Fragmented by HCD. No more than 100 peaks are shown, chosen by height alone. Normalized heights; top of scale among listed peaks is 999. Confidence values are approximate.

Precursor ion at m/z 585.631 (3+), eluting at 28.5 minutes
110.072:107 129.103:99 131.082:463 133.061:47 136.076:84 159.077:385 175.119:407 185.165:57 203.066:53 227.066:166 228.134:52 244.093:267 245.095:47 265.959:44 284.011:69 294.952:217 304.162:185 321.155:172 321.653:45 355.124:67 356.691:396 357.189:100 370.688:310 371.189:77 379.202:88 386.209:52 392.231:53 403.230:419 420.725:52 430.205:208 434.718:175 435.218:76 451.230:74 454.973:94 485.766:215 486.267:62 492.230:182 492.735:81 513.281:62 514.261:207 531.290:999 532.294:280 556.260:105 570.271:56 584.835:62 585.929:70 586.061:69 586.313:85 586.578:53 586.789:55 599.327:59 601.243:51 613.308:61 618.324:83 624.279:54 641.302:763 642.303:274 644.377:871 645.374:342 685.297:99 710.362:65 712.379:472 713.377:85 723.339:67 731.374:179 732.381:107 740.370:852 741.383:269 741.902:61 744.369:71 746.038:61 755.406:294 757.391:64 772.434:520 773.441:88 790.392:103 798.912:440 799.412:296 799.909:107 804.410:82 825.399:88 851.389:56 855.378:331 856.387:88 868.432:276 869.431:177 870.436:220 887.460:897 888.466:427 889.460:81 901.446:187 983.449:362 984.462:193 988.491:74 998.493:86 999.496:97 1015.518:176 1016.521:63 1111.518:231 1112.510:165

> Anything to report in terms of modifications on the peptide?
None to report.

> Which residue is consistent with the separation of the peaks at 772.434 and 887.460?
The distance between the peaks is 115.026, which fits the residue mass of aspartate (D), 115.027.

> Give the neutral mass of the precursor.
That works out to 1753.871 Da: (m/z − 1.00728) × 3.

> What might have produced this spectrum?
SADRPNVQDQLQVER
Probability: 0.99
Next best: -

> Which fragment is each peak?
y1 175.12; y2 304.16; y3 403.23; y4 531.29; y5 644.38; y6 772.43; y7 887.46; y8 1015.52; y13(2+) 798.91; b2 159.08; b4 430.21; b6 641.30; b6(2+) 321.16; b7 740.37; b7(2+) 370.69; b8 868.43; b8(2+) 434.72; b9 983.45; b9(2+) 492.23; b10 1111.52; b10(2+) 556.26; y3-NH3 386.21; y4-H2O 513.28; y4-NH3 514.26; y6-NH3 755.41; y7-NH3 870.44; y8-NH3 998.49; y13-NH3(2+) 790.39; b6-NH3 624.28; b7-NH3 723.34; a2 131.08; a6 613.31; a7 712.38; internal VQ 228.13; internal QD 244.09; internal QD iso1 245.10; b6(2+) iso1 321.65; b7(2+) iso1 371.19; b8(2+) iso1 435.22; b9(2+) iso1 492.74; y4 iso1 532.29; b6 iso1 642.30; a7 iso1 713.38; y6 iso1 773.44; y13(2+) iso1 799.41; y13(2+) iso2 799.91; b8 iso1 869.43; y7 iso1 888.47; y8-NH3 iso1 999.50; y8 iso1 1016.52

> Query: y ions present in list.
y1, y2, y3, y4, y5, y6, y7, y8 and y13.